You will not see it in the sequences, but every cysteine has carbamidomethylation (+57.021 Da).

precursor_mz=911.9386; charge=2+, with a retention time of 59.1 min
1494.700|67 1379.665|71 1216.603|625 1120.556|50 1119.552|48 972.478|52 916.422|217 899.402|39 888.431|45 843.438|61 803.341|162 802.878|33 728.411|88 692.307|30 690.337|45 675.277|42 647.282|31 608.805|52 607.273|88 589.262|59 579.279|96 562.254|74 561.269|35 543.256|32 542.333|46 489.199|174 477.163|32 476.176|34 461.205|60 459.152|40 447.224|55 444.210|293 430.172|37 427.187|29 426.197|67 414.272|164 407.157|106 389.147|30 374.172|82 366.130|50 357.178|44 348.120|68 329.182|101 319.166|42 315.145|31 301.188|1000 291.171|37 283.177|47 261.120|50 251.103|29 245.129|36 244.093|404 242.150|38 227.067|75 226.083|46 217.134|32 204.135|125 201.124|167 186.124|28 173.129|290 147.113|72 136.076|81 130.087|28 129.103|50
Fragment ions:
129.10 → y1-H2O
130.09 → y1-NH3
136.08 → imm Y
147.11 → y1
173.13 → a2
186.12 → y2-H2O
201.12 → b2
204.14 → y2
217.13 → PF-CO internal
242.15 → LQ internal
244.09 → QD internal
245.13 → PF internal
283.18 → y3-H2O
301.19 → y3
315.15 → WQ internal
329.18 → b3
357.18 → LQD internal
374.17 → PFE internal
407.16 → QDY internal
414.27 → y4
426.20 → b4-H2O
427.19 → b4-NH3
430.17 → DWQ internal
444.21 → b4
489.20 → PFED internal
542.33 → y5
543.26 → DWQL internal
579.28 → a5
589.26 → b5-H2O
607.27 → b5
608.81 → y10++
675.28 → PFEDW internal
690.34 → y11++
728.41 → y6
802.88 → y13-H2O++
803.34 → PFEDWQ internal
843.44 → y7
972.48 → y8
1119.55 → y9
1120.56 → y9 13C
1216.60 → y10
1379.67 → y11
1494.70 → y12
Best candidate: SLQDYPFEDWQLPGK
Confidence: 0.99
Modified residues: none; Formula: C85H119N19O26; Matched intensity: 82%; Species: Homo sapiens; Measured neutral mass: 1821.863 Da

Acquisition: Origin (species): Homo sapiens. Tandem mass spectra were obtained by HCD.